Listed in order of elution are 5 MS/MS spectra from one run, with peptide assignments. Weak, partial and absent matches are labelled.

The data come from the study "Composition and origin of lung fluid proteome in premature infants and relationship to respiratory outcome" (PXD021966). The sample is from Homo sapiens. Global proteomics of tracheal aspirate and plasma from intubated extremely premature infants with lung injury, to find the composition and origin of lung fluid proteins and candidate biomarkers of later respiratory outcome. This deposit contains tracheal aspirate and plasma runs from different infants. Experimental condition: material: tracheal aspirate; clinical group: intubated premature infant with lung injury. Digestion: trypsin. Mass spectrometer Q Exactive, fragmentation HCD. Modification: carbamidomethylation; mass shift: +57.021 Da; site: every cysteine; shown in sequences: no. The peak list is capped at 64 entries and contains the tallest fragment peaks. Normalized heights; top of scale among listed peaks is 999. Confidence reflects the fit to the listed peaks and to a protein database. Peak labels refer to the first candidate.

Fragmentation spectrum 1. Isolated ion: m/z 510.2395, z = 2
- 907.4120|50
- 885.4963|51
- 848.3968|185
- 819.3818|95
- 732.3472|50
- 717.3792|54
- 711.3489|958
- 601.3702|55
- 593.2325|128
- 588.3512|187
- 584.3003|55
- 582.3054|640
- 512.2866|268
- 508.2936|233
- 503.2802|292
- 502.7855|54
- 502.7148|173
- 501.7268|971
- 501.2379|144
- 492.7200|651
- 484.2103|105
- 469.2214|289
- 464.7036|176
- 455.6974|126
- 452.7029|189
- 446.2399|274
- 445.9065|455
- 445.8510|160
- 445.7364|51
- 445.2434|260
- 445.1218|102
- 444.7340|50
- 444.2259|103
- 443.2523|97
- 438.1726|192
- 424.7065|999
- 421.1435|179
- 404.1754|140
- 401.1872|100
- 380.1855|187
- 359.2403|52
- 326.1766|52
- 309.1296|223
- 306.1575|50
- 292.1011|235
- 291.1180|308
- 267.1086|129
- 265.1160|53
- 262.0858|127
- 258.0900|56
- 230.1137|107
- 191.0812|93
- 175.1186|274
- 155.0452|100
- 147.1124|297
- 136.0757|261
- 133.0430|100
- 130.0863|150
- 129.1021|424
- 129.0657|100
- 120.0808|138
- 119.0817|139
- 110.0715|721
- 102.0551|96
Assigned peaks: y1 at 175.1186; y2 at 306.1575; y3 at 469.2214; y4 at 582.3054; y5 at 711.3489; y6 2+ at 424.7065; b3 at 309.1296; b4 at 438.1726; b2-NH3 at 155.0452; b3-H2O at 291.1180; b3-NH3 at 292.1011; b4-NH3 at 421.1435; prec-H2O 2+ at 501.2379; prec-NH3 2+ at 501.7268; HE internal at 267.1086; immonium E at 102.0551; immonium H at 110.0715; immonium Y at 136.0757
Plausible peptides:
1. GNHELYMR (0.99)
PTMs: none
Peptide ends: one end was not made by the enzyme

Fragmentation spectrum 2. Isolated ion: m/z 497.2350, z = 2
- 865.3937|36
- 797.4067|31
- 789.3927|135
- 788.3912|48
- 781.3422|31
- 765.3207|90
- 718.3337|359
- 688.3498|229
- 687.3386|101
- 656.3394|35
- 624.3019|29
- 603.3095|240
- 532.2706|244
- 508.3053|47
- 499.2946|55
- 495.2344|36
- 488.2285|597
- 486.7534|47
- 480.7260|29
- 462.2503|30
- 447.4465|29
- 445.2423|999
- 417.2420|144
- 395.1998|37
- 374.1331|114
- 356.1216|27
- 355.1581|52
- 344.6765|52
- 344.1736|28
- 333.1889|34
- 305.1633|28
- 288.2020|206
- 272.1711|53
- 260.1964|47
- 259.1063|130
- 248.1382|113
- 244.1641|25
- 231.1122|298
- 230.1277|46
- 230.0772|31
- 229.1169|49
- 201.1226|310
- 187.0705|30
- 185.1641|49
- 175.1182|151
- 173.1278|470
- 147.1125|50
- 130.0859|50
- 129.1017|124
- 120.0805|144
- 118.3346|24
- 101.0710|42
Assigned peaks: y1 at 175.1182; y2 at 288.2020; y3 at 417.2420; y4 at 532.2706; y5 at 603.3095; y6 at 718.3337; y7 at 865.3937; b2-NH3 at 259.1063; b3-NH3 at 374.1331; a1 at 101.0710; a2 at 248.1382; prec-H2O 2+ at 488.2285; immonium F at 120.0805
Plausible peptides:
1. QFDADELR (0.99)
PTMs: none
Peptide ends: one end was not made by the enzyme

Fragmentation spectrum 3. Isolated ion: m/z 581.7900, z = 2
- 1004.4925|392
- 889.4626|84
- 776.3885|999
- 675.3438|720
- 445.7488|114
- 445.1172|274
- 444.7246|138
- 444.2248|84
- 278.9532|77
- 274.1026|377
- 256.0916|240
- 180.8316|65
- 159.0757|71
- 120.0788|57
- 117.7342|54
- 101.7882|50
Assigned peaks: y5 at 675.3438; y6 at 776.3885; y7 at 889.4626; y8 at 1004.4925; b2 at 159.0757; b3 at 274.1026; b3-H2O at 256.0916
Plausible peptides:
1. ASDLTWDNLK (0.90)
PTMs: none
Peptide ends: one end was not made by the enzyme

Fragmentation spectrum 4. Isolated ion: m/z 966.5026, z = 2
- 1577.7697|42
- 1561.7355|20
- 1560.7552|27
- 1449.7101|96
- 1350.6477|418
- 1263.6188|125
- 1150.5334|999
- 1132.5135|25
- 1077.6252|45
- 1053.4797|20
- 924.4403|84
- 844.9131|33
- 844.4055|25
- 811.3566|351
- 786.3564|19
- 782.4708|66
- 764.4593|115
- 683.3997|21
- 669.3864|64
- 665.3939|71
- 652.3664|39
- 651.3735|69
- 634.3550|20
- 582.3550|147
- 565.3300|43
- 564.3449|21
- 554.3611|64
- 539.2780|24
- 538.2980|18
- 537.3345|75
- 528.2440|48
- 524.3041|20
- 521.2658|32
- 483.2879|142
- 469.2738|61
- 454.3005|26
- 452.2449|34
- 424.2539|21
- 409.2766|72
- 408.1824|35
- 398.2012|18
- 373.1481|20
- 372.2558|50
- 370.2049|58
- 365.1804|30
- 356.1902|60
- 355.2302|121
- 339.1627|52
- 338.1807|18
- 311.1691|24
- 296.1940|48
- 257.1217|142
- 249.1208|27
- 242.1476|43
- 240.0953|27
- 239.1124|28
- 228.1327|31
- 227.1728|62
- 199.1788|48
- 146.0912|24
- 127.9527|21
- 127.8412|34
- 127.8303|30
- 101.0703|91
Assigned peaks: y3 at 365.1804; y4 at 528.2440; y7 at 811.3566; y8 at 924.4403; y9 at 1053.4797; y10 at 1150.5334; y11 at 1263.6188; y12 at 1350.6477; y13 at 1449.7101; y14 at 1577.7697; b2 at 227.1728; b3 at 355.2302; b4 at 483.2879; b5 at 582.3550; b6 at 669.3864; b7 at 782.4708; y10-H2O at 1132.5135; y14-NH3 at 1560.7552; y15-H2O 2+ at 844.4055; y15-NH3 2+ at 844.9131; b5-H2O at 564.3449; b5-NH3 at 565.3300; b6-H2O at 651.3735; b6-NH3 at 652.3664; b7-H2O at 764.4593; a2 at 199.1788; a5 at 554.3611; QV internal at 228.1327; LQ internal at 242.1476; QQ internal at 257.1217; QQV internal at 356.1902; LQQ internal at 370.2049; LQQV internal at 469.2738; immonium Q at 101.0703
Plausible peptides:
1. LLQQVSLPELPGEYSMK (0.99)
PTMs: none
Peptide ends: one end was not made by the enzyme

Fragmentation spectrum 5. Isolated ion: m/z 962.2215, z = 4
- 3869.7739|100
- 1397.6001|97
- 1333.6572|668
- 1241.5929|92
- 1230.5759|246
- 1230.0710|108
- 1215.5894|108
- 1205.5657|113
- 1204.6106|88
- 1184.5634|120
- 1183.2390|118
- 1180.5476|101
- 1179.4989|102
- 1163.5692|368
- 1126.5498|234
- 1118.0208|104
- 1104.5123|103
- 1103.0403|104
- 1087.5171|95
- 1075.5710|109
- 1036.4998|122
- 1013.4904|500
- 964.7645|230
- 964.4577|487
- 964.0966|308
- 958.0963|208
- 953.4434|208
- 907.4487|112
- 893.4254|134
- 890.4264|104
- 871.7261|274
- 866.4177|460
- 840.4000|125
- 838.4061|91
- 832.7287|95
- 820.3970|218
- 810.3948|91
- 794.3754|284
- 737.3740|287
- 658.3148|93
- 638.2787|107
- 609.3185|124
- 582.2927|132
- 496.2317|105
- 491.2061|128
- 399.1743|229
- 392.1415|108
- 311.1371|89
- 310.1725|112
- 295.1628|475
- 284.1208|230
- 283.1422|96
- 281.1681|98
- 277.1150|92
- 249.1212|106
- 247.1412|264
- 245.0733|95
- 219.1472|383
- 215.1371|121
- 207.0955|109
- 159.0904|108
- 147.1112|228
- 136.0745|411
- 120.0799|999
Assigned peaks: y1 at 147.1112; y2 at 310.1725; y4 at 496.2317; y5 at 609.3185; y6 at 737.3740; y7 at 866.4177; y8 at 1013.4904; y9 at 1126.5498; y16 2+ at 1087.5171; y19 3+ at 838.4061; b2 at 247.1412; b4 at 491.2061; b5 at 638.2787; b9 at 1075.5710; b10 at 1204.6106; b11 at 1333.6572; b11-H2O 2+ at 658.3148; a2 at 219.1472; DE internal at 245.0733; EF-CO internal at 249.1212; EF internal at 277.1150; FDE internal at 392.1415; immonium F at 120.0799; immonium Y at 136.0745
Plausible peptides:
1. VFDEFKPLVEEPQNLIK(+162.05)QNCELFEQLGEYK (0.75)
2. none of these (0.25)